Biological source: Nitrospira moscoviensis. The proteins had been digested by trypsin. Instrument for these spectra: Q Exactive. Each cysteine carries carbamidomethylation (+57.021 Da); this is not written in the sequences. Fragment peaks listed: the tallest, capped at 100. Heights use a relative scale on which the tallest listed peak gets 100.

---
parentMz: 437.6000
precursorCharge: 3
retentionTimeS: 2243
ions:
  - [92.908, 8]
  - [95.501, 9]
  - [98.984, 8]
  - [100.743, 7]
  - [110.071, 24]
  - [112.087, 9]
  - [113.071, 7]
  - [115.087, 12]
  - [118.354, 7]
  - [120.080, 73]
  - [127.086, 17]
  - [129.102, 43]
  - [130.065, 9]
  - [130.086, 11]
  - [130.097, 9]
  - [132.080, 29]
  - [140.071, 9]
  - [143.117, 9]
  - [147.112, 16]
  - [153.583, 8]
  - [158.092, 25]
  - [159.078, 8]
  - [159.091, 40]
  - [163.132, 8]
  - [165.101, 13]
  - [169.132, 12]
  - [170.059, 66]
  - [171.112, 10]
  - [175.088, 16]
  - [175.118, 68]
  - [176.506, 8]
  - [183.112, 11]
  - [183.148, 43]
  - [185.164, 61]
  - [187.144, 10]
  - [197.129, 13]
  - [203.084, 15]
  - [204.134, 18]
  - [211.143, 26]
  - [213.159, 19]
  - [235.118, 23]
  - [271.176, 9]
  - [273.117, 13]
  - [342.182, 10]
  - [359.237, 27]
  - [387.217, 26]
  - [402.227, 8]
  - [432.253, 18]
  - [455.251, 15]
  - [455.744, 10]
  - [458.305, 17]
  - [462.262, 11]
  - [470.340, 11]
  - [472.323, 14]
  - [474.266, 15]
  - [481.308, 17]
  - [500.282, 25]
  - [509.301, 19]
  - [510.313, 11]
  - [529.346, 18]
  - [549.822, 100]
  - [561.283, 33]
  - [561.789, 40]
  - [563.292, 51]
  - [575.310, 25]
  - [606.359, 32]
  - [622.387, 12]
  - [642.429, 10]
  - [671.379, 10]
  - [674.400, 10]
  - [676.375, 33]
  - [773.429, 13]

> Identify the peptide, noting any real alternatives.
VLVANRGEIALR (99%)

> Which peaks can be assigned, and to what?
112.087 is immonium R-NH3, 158.092 is y1-NH3, 175.118 is y1, 185.164 is a2, 213.159 is b2, 271.176 is y2-NH3, 359.237 is y3, 472.323 is y4, 500.282 is y9++, 549.822 is y10++, 606.359 is y11++

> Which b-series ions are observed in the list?
b2.

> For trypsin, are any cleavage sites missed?
1; cleavage was missed after R6.

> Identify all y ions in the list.
y1, y3, y4, y9, y10 and y11.